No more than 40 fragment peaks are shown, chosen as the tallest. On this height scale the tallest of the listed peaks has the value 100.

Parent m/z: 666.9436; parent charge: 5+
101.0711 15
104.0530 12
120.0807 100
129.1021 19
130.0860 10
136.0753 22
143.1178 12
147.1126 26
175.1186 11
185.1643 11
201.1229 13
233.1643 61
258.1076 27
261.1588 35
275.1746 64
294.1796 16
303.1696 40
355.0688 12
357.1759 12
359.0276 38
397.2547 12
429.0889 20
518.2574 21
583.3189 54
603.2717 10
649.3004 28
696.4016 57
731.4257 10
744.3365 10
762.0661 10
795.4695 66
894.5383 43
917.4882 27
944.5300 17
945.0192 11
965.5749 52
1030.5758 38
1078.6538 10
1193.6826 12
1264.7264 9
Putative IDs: {"FLAADMVQTANSGHPGAPMGLADIAVVLGEHLK": 0.90}
Elemental formula: C147H236N40O44S2
Theoretical neutral mass: 3329.6901 Da
Precursor mass error: -2.5 ppm
Intensity explained: 64%
Identified fragments: {"y1": 147.1126, "y3": 397.2547, "y5": 583.3189, "y6": 696.4016, "y7": 795.4695, "y8": 894.5383, "y9": 965.5749, "y10": 1078.6538, "y11": 1193.6826, "y12": 1264.7264, "b2": 261.1588, "b5": 518.2574, "b6": 649.3004, "y1-18": 129.1021, "y1-17": 130.0860, "a2": 233.1643, "internal-AAD": 258.1076, "internal-GLAD": 357.1759, "Imm-Q": 101.0711, "Imm-M": 104.0530, "Imm-F": 120.0807}

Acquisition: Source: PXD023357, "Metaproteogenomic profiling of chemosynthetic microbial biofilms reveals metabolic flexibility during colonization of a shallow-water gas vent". The sample: organism: microbial mat metagenome (Epsilon- and Gammaproteobacteria); material: filamentous microbial biofilm; setting: shallow-water marine gas vent, about 3 m depth; extract: total protein, Laemmli buffer and urea, in-gel trypsin digest; method: label-free nanoLC-MS/MS, C18, Q Exactive HF, data-dependent acquisition. Protease: trypsin.